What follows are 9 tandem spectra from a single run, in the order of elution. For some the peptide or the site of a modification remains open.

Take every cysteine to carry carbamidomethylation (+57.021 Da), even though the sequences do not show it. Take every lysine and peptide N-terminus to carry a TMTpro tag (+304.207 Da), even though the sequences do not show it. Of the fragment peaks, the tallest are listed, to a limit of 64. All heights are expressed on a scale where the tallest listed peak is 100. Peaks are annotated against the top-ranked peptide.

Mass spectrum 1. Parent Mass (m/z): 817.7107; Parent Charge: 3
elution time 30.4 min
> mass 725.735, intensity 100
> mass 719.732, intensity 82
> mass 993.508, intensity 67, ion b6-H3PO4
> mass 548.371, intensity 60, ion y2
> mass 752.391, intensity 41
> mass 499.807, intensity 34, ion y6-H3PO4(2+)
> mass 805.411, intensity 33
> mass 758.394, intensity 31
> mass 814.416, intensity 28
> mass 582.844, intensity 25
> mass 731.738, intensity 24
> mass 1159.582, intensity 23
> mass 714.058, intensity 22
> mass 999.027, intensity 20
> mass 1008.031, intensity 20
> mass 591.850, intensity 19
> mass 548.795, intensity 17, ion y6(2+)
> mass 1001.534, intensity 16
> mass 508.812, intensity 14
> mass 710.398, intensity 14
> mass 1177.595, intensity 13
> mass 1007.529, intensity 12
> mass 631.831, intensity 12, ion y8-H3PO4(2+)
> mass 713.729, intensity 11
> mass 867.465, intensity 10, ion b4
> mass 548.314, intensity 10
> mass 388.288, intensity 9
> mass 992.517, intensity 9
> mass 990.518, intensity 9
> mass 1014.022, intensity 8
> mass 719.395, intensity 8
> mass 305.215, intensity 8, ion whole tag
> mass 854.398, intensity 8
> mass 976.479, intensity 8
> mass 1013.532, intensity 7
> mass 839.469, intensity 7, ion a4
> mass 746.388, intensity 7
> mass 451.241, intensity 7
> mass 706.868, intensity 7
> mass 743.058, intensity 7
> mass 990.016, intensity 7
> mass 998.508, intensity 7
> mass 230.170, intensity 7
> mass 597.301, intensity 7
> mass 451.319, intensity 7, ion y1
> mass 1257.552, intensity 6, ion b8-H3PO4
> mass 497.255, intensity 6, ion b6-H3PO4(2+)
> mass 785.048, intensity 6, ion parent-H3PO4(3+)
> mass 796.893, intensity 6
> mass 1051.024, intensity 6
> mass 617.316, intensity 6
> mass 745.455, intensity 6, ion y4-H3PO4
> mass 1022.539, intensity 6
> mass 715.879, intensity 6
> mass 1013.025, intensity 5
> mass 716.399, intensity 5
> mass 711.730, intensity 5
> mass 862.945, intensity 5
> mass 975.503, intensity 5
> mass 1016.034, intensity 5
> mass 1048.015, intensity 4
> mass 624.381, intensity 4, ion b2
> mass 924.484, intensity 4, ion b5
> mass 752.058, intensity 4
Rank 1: YRNEGS(ph)PS(ph)PRQS(ph)PK 99%

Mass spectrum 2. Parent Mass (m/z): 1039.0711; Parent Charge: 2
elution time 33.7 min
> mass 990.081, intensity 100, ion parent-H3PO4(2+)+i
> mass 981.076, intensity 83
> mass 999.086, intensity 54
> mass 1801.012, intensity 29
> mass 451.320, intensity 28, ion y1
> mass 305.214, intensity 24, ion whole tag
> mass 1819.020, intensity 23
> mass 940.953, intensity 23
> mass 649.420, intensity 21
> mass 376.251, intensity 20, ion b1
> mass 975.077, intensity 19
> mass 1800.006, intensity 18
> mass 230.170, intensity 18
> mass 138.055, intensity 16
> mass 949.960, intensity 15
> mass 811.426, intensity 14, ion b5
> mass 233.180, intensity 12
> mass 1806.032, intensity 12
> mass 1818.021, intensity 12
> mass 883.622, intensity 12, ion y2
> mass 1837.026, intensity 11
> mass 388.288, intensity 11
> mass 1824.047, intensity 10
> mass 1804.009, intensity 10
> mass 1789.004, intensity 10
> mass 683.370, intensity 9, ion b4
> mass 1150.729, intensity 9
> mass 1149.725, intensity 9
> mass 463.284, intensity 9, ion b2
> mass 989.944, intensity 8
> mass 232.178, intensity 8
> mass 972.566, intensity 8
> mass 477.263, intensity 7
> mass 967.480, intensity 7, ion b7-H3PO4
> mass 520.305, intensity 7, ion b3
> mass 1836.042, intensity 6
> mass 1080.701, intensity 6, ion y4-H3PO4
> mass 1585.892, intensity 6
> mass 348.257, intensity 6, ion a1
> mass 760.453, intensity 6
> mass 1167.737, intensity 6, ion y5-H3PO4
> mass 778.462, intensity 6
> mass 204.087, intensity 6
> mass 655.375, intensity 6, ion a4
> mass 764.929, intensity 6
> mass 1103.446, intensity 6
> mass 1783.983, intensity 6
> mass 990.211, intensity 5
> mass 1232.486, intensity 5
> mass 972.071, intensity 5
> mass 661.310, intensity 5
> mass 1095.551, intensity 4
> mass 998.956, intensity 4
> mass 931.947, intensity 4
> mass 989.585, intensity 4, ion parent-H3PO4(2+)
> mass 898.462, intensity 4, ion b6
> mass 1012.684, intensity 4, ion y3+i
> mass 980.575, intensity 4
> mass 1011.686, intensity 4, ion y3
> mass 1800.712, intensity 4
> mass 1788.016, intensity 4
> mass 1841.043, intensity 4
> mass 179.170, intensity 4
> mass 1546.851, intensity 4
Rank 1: ASGYQSS(ph)QKK picked at isotope +1 98%

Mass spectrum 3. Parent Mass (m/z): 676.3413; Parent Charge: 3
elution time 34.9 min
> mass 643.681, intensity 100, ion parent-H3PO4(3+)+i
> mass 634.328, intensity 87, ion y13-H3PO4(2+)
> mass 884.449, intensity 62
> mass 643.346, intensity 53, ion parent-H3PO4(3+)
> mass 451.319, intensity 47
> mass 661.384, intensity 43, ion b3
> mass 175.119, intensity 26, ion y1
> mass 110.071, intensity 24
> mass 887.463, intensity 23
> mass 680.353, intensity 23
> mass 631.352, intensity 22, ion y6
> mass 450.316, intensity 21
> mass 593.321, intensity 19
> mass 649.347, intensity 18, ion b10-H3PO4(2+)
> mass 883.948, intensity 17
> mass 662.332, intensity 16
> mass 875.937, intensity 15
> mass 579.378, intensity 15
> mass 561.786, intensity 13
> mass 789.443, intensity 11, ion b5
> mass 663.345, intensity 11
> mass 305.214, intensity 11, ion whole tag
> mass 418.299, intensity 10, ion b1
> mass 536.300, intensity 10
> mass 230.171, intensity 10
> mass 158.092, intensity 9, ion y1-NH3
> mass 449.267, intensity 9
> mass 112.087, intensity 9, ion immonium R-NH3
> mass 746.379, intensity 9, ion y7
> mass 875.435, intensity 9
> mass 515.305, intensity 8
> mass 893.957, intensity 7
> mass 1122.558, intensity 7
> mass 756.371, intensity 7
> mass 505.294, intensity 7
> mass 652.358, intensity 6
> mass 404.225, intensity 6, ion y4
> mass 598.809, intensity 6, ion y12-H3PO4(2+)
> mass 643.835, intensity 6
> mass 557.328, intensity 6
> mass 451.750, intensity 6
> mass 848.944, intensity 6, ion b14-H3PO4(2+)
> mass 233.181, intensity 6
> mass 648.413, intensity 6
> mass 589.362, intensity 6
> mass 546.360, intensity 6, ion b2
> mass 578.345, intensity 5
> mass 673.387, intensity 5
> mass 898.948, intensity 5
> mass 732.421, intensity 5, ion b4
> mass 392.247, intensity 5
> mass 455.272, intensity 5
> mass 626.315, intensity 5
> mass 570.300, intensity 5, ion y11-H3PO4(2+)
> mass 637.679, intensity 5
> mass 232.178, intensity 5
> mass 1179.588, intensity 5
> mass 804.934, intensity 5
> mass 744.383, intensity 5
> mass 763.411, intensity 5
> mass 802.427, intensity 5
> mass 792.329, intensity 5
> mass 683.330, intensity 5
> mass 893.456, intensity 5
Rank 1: IQDAGPAS(ph)RDVQATGR picked at isotope +1 99%

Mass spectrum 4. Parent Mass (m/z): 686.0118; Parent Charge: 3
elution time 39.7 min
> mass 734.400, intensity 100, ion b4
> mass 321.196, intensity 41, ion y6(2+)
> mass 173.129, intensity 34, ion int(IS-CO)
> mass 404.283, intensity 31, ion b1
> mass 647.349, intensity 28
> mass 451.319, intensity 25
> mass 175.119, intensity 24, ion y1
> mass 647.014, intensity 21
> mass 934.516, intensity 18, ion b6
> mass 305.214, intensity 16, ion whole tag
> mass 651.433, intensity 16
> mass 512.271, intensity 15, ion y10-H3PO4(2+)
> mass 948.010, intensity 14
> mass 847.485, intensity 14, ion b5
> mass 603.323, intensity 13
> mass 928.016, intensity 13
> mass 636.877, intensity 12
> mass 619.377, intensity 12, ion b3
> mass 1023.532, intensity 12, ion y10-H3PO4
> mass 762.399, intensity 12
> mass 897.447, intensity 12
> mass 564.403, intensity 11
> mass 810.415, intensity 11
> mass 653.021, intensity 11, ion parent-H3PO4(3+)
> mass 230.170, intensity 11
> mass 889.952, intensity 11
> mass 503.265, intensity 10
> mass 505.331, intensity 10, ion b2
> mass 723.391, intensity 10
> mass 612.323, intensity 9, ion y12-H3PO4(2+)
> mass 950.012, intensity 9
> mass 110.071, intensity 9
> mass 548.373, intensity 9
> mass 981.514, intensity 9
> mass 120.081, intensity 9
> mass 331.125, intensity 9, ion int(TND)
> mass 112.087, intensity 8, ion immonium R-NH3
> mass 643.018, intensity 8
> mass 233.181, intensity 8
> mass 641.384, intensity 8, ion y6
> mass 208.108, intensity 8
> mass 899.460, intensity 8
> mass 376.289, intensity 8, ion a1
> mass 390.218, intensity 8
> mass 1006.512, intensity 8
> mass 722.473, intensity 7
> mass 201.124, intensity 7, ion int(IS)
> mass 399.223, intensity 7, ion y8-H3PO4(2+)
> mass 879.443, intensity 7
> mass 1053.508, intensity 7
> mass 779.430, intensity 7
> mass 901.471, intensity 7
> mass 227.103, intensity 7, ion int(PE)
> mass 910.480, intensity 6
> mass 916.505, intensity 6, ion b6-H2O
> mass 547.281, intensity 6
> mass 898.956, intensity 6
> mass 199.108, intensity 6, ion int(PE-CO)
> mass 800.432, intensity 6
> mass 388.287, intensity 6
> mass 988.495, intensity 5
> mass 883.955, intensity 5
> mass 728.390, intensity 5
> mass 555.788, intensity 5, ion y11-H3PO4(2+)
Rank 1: VTNDISPESS(ph)PGVGRR picked at isotope +1 90%; alternatively VTNDISPES(ph)SPGVGRR picked at isotope +1 5%

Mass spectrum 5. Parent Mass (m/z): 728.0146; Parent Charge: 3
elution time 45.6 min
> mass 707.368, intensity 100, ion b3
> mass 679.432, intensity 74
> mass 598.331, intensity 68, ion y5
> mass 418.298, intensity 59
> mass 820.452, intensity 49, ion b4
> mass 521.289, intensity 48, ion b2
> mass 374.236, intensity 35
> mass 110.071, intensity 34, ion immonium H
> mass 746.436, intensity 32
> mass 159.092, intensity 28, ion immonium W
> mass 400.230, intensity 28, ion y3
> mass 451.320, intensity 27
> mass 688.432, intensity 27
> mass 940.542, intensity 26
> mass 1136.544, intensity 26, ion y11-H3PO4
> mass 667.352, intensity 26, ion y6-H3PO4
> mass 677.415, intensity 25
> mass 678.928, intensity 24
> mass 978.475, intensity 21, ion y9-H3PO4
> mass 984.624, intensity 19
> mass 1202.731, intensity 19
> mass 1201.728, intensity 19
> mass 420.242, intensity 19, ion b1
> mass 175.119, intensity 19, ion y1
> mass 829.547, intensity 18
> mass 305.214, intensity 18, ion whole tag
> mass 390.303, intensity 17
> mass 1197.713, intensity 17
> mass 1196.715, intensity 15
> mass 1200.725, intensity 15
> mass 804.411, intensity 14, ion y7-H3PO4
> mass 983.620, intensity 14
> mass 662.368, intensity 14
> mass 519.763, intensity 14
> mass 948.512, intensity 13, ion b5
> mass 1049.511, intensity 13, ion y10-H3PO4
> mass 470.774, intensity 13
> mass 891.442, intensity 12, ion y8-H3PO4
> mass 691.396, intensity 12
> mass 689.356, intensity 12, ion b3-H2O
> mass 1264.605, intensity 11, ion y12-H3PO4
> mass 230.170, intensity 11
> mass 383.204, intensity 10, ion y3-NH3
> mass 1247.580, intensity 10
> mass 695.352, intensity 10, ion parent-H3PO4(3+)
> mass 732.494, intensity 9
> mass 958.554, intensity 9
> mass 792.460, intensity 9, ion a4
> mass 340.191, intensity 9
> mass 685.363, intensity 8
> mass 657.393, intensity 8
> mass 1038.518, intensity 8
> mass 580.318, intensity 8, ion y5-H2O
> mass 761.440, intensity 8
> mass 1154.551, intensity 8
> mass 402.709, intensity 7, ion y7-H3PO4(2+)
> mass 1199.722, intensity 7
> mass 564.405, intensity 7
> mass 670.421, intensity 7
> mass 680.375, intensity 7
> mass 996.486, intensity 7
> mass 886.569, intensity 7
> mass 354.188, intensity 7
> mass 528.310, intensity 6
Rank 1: DTWLQSASSHS(ph)PTPQR 98%

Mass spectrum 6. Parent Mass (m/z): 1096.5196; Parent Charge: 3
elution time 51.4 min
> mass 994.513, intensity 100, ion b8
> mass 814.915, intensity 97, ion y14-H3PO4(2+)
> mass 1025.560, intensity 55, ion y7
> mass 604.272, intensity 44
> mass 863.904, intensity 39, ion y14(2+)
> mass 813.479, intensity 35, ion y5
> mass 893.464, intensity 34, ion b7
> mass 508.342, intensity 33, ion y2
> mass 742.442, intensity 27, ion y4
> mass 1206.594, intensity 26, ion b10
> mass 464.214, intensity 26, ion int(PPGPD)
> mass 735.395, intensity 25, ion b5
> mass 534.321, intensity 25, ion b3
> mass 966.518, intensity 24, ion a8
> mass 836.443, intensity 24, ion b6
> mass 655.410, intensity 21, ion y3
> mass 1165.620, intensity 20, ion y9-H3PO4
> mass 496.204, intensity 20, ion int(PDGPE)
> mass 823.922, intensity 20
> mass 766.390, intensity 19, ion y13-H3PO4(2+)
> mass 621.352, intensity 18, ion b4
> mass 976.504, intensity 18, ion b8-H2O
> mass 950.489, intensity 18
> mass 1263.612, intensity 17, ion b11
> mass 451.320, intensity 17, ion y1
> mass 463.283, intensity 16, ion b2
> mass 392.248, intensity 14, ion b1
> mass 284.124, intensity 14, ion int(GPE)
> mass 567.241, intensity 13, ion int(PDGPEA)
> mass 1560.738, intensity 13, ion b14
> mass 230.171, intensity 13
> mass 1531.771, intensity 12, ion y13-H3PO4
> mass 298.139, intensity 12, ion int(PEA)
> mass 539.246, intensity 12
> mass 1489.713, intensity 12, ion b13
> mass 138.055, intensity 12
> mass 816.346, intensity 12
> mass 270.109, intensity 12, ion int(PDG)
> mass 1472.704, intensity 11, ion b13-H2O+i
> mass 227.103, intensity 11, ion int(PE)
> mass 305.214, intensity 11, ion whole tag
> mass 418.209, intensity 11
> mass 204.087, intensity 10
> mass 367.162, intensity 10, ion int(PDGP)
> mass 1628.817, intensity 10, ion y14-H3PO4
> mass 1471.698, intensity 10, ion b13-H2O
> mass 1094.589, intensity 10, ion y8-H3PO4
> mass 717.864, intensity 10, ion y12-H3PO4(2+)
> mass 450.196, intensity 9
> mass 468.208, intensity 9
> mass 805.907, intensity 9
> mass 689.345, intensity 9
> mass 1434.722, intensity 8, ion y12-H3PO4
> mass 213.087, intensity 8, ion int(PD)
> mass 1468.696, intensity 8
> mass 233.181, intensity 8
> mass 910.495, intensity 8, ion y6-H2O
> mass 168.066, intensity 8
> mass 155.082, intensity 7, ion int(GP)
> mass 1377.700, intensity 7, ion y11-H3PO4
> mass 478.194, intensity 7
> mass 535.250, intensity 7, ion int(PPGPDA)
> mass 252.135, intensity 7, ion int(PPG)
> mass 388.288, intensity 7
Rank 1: SAASNTGTPDGPEAPPGPDAS(ph)PDASFGK picked at isotope +1 99%

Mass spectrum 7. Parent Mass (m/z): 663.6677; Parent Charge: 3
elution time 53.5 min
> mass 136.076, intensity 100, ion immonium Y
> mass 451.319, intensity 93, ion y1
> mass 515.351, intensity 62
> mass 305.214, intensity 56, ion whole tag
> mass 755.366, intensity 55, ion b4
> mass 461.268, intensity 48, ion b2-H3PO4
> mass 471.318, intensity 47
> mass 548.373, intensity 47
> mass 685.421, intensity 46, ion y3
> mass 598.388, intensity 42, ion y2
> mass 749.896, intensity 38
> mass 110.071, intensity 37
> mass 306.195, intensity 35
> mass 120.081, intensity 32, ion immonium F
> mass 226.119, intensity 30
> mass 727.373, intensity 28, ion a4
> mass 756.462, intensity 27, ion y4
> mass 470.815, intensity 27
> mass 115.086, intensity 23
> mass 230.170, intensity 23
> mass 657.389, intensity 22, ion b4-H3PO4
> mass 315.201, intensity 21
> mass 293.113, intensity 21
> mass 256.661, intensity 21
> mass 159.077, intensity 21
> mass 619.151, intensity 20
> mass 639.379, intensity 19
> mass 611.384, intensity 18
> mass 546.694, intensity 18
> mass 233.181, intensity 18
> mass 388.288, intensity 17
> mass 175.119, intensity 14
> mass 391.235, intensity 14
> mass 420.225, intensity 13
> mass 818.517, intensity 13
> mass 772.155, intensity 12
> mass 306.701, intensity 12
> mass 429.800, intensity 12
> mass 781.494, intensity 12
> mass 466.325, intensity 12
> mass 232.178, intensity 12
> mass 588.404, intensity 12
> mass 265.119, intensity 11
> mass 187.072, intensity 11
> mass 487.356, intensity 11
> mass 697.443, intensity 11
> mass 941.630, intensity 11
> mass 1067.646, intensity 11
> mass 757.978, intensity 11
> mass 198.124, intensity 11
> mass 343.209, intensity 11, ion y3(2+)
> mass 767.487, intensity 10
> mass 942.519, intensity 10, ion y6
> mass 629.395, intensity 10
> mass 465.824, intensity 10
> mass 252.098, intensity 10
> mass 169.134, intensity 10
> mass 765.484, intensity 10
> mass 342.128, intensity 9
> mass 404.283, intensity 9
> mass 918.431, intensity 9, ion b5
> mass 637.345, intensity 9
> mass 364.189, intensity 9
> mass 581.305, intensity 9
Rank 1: SS(ph)PVYEDAASFK 95%

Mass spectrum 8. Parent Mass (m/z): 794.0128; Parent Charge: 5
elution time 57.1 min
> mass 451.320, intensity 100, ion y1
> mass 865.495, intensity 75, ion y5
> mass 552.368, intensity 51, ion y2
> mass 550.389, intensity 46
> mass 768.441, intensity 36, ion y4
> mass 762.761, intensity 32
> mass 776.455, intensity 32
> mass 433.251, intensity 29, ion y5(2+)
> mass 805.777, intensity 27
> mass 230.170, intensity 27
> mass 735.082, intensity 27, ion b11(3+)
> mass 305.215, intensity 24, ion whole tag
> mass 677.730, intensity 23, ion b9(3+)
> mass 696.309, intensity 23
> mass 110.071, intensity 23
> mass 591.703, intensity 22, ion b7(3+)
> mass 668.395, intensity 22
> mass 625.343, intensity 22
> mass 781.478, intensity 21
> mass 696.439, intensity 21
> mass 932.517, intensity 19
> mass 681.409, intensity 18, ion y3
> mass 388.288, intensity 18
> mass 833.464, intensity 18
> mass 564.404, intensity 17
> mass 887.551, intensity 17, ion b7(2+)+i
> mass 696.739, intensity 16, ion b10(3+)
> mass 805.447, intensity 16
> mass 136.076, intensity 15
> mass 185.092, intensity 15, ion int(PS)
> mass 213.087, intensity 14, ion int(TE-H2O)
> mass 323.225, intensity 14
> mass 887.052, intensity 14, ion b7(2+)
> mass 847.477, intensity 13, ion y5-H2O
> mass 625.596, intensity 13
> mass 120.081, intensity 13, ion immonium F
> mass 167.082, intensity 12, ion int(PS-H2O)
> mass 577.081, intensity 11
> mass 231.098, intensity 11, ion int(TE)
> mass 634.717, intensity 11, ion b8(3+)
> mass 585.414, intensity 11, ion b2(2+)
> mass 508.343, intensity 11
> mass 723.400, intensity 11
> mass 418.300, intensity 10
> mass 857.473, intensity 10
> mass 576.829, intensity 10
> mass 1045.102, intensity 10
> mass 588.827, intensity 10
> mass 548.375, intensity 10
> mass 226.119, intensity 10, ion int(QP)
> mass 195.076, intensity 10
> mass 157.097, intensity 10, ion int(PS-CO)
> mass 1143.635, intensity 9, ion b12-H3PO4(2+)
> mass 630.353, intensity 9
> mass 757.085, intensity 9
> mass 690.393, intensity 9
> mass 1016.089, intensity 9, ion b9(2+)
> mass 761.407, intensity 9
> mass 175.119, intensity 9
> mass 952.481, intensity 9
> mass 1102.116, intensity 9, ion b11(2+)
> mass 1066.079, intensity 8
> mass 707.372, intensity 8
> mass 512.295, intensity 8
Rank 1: KKPFMLDEEGDT(ph)QTEETQPSETK picked at isotope +1 70%; alternatively KKPFMLDEEGDTQTEET(ph)QPSETK picked at isotope +1 15%; alternatively KKPFMLDEEGDTQT(ph)EETQPSETK picked at isotope +1 10%

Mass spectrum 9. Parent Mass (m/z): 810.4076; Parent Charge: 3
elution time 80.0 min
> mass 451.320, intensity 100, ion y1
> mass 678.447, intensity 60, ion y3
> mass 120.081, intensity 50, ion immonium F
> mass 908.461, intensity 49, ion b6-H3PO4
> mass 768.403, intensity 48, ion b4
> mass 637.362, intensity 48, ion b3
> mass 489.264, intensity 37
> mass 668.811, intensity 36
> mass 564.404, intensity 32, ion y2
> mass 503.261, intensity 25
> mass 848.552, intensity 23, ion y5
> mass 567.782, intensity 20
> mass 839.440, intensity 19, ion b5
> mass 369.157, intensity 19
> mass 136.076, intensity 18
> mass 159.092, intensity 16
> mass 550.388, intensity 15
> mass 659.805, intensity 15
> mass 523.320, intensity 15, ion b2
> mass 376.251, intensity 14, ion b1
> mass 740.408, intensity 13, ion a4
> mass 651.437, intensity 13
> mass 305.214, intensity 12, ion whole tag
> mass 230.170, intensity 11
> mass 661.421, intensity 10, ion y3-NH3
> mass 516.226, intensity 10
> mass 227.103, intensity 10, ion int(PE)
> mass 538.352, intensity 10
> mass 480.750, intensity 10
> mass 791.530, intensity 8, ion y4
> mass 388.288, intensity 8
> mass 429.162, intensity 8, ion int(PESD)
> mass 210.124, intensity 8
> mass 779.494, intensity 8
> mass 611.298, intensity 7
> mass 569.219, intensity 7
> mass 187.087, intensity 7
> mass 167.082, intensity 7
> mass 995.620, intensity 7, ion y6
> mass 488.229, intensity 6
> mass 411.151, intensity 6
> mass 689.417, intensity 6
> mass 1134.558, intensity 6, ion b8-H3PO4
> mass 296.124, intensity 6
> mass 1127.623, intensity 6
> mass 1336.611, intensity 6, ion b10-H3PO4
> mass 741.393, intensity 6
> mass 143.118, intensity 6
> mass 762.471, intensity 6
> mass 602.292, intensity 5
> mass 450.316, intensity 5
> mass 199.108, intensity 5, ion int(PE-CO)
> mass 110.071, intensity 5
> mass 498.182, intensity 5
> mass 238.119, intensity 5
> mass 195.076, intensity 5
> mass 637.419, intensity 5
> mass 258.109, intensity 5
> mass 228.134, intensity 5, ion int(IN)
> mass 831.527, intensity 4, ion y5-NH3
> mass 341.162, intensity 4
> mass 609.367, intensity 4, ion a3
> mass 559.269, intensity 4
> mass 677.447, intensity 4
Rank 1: AFNMAS(ph)PESDFGINLK 99%

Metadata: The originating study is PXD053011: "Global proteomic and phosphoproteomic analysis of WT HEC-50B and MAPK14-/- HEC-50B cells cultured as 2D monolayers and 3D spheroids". The biological source of the sample is Homo sapiens. Recorded for this sample: strain: HEC-50B; material: cells; time: 12 days culture; extract: phosphopeptides (Fe-NTA enrichment); mixed conditions: wild type and MAPK14 knockout, 2D monolayer and 3D spheroid; fraction: 2. Enzyme: trypsin. Which instrument and fragmentation? Orbitrap Exploris 480 and HCD.